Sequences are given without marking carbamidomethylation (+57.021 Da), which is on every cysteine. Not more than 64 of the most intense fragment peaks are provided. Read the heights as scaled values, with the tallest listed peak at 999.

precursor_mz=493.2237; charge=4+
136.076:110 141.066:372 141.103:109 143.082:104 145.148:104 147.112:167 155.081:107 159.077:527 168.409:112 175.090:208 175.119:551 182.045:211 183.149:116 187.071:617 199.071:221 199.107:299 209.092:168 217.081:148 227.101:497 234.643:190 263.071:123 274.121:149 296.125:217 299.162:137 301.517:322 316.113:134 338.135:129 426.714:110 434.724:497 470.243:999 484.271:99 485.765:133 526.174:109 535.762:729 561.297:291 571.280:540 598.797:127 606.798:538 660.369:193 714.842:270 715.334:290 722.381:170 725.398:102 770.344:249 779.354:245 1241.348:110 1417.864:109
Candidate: GEEPESEAAMAAAEEHRR
Probability correct: 99%
Precursor error: +3.1 ppm; Intensity explained: 65%; Bonds covered: 12 of 17; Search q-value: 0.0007; Precursor neutral mass: 1968.866 Da; Cleavage: one end was not made by the enzyme
Identified fragments: 470.243 (y(8)++); 535.762 (y(9)++); 187.071 (b(2)); 175.119 (y(1)); 571.280 (y(10)++); 606.798 (y(11)++); 159.077 (a(2)); 434.724 (y(7)++); 227.101 (int. EP); 199.107 (int. EP-CO); 714.842 (y(13)++); 770.344 (y(14)-H2O++); 779.354 (y(14)++); 199.071 (int. ES-H2O); 234.643 (y(3)++); 209.092 (int. EP-H2O); 274.121 (int. AAM); 217.081 (int. ES); 299.162 (y(4)++); 316.113 (b(3)); 143.082 (int. AA)

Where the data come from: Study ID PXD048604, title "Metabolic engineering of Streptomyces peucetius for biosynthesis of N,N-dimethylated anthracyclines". The sample originates from Streptomyces peucetius subsp. caesius. The peptides come from proteins digested with trypsin. Mass spectrometer Q Exactive HF, fragmentation HCD.